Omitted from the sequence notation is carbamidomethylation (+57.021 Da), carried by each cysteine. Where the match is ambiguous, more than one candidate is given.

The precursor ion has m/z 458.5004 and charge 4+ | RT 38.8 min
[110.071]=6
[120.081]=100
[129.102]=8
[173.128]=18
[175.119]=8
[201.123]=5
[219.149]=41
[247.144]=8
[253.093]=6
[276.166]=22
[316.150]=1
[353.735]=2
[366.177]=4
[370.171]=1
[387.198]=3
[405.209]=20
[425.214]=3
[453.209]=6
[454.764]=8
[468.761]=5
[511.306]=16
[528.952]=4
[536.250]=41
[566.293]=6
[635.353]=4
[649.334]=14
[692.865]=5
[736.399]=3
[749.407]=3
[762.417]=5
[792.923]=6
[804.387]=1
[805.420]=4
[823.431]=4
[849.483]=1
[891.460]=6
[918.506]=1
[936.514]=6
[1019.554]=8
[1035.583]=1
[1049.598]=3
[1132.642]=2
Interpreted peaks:
175.119	y1
276.166	y2
405.209	y3
536.250	y4
649.334	y5
762.417	y6
891.460	y7
1019.554	y8
1132.642	y9
635.353	y10^2+
692.865	y11^2+
749.407	y12^2+
792.923	y13^2+
528.952	y13^3+
247.144	b2
387.198	y3-H2O
219.149	a2
173.128	internal SL-CO
201.123	internal SL
253.093	internal DH
316.150	internal SLD
366.177	internal LDH
453.209	internal SLDH
110.071	H immonium
120.081	F immonium
Best hit: FVSLDHIKELLMETR [confident, 99%]
Mods: none | Chemical formula: C82H135N21O24S | Calculated monoisotopic mass: 1829.9710 Da | Precursor mass error: +0.8 ppm | Explained intensity: 83% | Bond coverage: 13 of 14 | Organism: Homo sapiens | Measured neutral mass: 1829.972 Da

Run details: In terms of species, the sample is from Homo sapiens. Enzyme: trypsin. For these spectra the fragmentation method was HCD.